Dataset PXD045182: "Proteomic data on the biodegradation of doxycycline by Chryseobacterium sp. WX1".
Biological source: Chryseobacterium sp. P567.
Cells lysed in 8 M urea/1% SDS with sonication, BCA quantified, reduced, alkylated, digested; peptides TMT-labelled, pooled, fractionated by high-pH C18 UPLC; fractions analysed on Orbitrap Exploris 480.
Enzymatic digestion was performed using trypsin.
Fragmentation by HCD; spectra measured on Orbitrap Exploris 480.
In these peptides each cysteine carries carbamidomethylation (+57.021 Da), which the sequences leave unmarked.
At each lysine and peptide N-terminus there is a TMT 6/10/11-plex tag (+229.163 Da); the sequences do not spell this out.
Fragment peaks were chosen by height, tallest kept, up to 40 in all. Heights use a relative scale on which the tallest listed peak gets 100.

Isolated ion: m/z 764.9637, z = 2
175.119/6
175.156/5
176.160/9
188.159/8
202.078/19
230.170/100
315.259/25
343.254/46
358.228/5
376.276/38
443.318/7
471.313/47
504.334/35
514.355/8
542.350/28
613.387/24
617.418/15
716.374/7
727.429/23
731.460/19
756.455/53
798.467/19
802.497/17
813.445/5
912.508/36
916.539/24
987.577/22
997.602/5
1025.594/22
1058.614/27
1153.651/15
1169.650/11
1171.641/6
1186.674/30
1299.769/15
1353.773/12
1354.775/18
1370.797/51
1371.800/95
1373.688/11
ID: LQAANANIQK
ID confidence: 99%
Calculated monoisotopic mass: 1527.9139 Da | Mass error: -0.7 ppm | Matched intensity: 72% | Bond coverage: 9 of 9 | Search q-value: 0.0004 | From protein: Efflux RND transporter periplasmic adaptor subunit (EU348_06045, A0A411DK79) | Neutral mass: 1527.913 Da | Specificity: one end was not made by the enzyme | Order not fixed by the main ion series: none
Labelled peaks: cleaved tag at 230.170, a1 at 315.259, b1 at 343.254, y1 at 376.276, a2 at 443.318, b2 at 471.313, y2 at 504.334, a3 at 514.355, b3 at 542.350, b4 at 613.387, y3 at 617.418, b5 at 727.429, y4 at 731.460, prec-NH3^2+ at 756.455, b6 at 798.467, y5 at 802.497, b7 at 912.508, y6 at 916.539, y7 at 987.577, a8 at 997.602, b8 at 1025.594, y8 at 1058.614, b9 at 1153.651, y9-NH3 at 1169.650, y9 at 1186.674